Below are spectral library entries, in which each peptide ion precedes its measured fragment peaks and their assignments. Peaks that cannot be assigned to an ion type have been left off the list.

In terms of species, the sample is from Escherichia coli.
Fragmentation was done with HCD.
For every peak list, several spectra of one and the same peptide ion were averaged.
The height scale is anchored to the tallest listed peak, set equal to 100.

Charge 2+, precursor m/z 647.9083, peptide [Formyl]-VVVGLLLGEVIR
102.06 3 [imm. E]; 129.10 8 [VG-CO internal];
157.10 4 [VG internal]; 171.11 4 [GL internal];
175.12 29 [y1]; 199.15 7 [a2];
199.18 4 [LL-CO internal]; 213.16 3 [VI internal];
227.14 44 [b2]; 227.18 4 [LL internal];
270.18 7 [VGL internal]; 271.18 7 [y2-NH3];
284.20 6 [GLL internal]; 286.14 6 [GEV internal];
288.20 8 [y2]; 298.21 9 [a3];
326.21 39 [b3]; 365.22 3 [b4-H2O];
383.23 100 [b4]; 387.27 11 [y3];
399.22 5 [LGEV internal]; 496.31 40 [b5];
516.32 10 [y4]; 573.34 81 [y5];
609.40 12 [b6]; 686.42 55 [y6];
799.51 45 [y7]; 912.59 15 [y8];
969.61 68 [y9]; 1068.68 12 [y10];
1069.69 14 [y10 iso1]
Confidence in the match: 99%

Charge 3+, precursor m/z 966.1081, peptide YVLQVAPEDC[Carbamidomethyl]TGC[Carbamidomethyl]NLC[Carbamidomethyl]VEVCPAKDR
101.07 26 [imm. Q]; 102.06 12 [imm. E];
133.04 10 [imm. C(cam)]; 136.08 100 [imm. Y];
158.09 7 [y1-NH3]; 175.12 41 [y1];
235.14 53 [a2]; 263.14 47 [b2];
299.17 7 [QVA internal]; 328.19 17 [VEV internal];
342.13 20 [PED internal]; 376.22 13 [b3];
504.28 6 [b4]; 586.33 29 [y5];
689.34 29 [y6]; 788.41 16 [y7];
917.45 26 [y8]; 1016.52 15 [y9];
1111.96 8 [y19++]; 1176.55 23 [y10];
1289.63 7 [y11]
Confidence in the match: 99%

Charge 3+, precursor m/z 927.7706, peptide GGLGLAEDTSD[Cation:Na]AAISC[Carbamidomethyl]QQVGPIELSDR
101.07 7 [imm. Q]; 112.09 7 [imm. R-NH3];
133.04 7 [imm. C(cam)]; 158.09 9 [y1-NH3];
175.12 100 [y1]; 242.15 77 [GLA internal];
254.15 6 [VGP internal]; 257.16 11 [a4];
284.20 8 [LGL internal]; 285.16 32 [b4];
314.17 16 [LAE internal]; 316.11 7 [AED internal];
343.20 22 [AAIS internal]; 367.23 10 [VGPI internal];
371.19 47 [GLAE internal]; 377.18 7 [y3];
490.26 17 [y4]; 619.31 9 [y5];
829.44 17 [y7]; 883.43 14 [b10-H2O];
886.46 52 [y8]; 984.46 6 [y18++];
985.54 18 [y9]; 1034.99 16 [y19++];
1038.45 6 [b11]; 1092.51 10 [y20++];
1113.59 6 [y10]; 1148.52 8 [y21-NH3++];
1152.52 8 [a13]; 1157.02 17 [y21++];
1180.51 9 [b13]; 1184.03 8 [y22-NH3++];
1192.54 24 [y22++]; 1277.59 6 [y24++];
1488.72 7 [y13]
Confidence in the match: 99%